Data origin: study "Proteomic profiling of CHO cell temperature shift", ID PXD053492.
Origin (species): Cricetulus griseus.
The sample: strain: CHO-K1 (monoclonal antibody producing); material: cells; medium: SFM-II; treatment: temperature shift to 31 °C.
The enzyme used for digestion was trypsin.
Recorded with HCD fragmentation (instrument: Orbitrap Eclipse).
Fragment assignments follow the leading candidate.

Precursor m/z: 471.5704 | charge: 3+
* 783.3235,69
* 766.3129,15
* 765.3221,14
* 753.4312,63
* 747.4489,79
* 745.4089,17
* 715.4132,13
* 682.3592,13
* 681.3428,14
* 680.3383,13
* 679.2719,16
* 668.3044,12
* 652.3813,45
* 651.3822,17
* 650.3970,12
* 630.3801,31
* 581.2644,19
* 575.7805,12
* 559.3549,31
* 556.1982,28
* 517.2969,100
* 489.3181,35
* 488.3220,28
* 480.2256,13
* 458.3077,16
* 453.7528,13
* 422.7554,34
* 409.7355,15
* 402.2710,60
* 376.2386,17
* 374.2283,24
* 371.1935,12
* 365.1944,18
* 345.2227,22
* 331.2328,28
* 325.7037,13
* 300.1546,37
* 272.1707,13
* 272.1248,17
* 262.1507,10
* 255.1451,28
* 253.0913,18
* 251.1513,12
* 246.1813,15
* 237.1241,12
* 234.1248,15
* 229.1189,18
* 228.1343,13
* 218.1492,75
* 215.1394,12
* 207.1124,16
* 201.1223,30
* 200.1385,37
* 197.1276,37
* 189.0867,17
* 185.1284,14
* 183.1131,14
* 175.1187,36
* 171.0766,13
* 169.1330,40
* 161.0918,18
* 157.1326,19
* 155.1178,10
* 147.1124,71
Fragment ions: 147.1124 (y1), 218.1492 (y2), 331.2328 (y3), 402.2710 (y4), 517.2969 (y5), 630.3801 (y6), 745.4089 (y7), 228.1343 (b2), 365.1944 (b3), 480.2256 (b4), 581.2644 (b5), 668.3044 (b6), 783.3235 (b7), 201.1223 (y2-NH3), 765.3221 (b7-H2O), 200.1385 (a2), 300.1546 (LDA internal), 371.1935 (DAIA internal)
Top candidate: NIHDTSDLDAIAK
Est. probability: 0.99
Not ruled out: none found
Modified residues: none
Elemental formula: C59H97N17O23
Precursor error: -3.5 ppm
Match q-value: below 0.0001
Neutral mass: 1411.689 Da
Residues whose order the peaks leave open: N1-I2